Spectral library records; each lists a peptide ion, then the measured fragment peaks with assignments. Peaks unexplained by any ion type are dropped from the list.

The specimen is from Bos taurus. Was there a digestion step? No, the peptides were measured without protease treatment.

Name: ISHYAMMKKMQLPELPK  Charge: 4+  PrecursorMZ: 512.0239
<pre>
2045.075  66% [parent]
1931.984  100% [y16]
1913.965  8% [y16-H2O]
1844.952  44% [y15]
1801.904  2% [b15]
1707.895  23% [y14]
1688.828  8% [b14]
1544.824  6% [y13]
1462.727  5% [b12]
1434.738  13% [a12]
1349.647  7% [b11]
1342.759  7% [y11]
955.530  1% [y8]
737.402  1% [y12++]
703.321  2% [b6]
696.431  1% [y6]
583.344  30% [y5]
486.292  2% [y4]
459.198  2% [int SHYA]
388.161  2% [int SHY]
357.249  2% [y3]
340.185  2% [int LPE]
338.181  1% [b3]
244.165  8% [y2]
227.102  1% [int PE]
226.155  2% [y2-H2O]
225.098  4% [int SH]
201.123  2% [b2]
173.128  2% [a2]
147.112  1% [y1]
136.075  2% [imm(Y)]
129.102  8% [y1-H2O]
110.071  2% [imm(H)]
104.053  1% [imm(M)]
</pre>
Confidence: near certain, 99%

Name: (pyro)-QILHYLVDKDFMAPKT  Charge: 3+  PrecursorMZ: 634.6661
<pre>
1901.974  100% [parent]
1654.816  7% [b14]
1564.780  7% [y13]
1557.776  14% [b13]
1529.773  14% [a13]
1427.723  9% [y12]
1355.697  10% [b11]
1327.696  6% [a11]
1208.626  18% [b10]
965.507  14% [b8]
937.473  3% [y8]
850.477  16% [b7]
809.386  9% [y7]
770.885  2% [b13-NH3++]
751.410  19% [b6]
694.358  7% [y6]
638.327  13% [b5]
595.812  4% [b10-H2O++]
547.290  3% [y5]
475.265  12% [b4]
447.268  6% [a4]
416.249  4% [y4]
345.211  14% [y3]
327.201  3% [y3-H2O]
297.191  3% [int APK]
248.159  4% [y2]
136.075  8% [imm(Y)]
120.080  7% [imm(F)]
120.065  4% [y1]
110.071  7% [imm(H)]
102.054  3% [y1-H2O]
</pre>
Confidence: near certain, 99%